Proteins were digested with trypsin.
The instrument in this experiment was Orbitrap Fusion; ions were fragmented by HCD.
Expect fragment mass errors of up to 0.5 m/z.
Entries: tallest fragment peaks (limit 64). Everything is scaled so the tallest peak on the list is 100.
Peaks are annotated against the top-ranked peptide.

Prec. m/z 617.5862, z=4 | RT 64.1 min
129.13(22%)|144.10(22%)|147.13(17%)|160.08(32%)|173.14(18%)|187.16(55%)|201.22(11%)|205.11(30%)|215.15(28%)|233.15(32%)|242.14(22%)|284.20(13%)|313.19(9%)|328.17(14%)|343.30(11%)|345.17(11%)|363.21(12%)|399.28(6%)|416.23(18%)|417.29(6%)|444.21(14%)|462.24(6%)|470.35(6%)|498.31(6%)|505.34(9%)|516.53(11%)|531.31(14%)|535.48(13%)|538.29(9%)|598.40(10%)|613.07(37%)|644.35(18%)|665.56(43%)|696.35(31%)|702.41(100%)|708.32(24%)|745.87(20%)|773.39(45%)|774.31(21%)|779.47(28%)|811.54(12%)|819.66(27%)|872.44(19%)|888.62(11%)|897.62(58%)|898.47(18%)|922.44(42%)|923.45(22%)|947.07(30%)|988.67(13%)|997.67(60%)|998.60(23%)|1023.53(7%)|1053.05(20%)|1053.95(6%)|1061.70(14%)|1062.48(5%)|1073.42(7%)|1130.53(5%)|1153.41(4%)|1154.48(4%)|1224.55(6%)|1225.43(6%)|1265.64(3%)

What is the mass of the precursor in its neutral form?
2466.316 Da, found by subtracting 1.00728 from the m/z and multiplying the difference by 4.

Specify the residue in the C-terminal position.
Lysine (K).

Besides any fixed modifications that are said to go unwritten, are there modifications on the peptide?
No, none.

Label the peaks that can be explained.
y1-H2O+ 129.13, y1+ 147.13, a2+ 205.11, b2-H2O+ 215.15, b2+ 233.15, y2+ 284.20, b3-H2O+ 328.17, y12+++ 498.31, precursor-H2O++++ 613.07, y17+++ 665.56, y18+++ 708.32, y19+++ 745.87, y20+++ 779.47, y13++ 811.54, y15-H2O++ 888.62, y15++ 897.62, y16++ 947.07, y17-H2O++ 988.67, y17++ 997.67, y8+ 1023.53, y18++ 1061.70, y10+ 1265.64

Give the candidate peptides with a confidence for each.
MTIQTVGDEKVLEQIEKQLHK (prob. 0.99)

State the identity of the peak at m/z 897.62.
The ion at m/z 897.62 is y15++, corresponding to the last 15 residues (GDEKVLEQIEKQLHK), charge 2+.

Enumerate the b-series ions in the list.
b2.

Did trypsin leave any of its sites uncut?
The chain stayed uncut after K10 and K17, which makes 2.

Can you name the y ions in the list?
y1, y2, y8, y10, y12, y13, y15, y16, y17, y18, y19 and y20.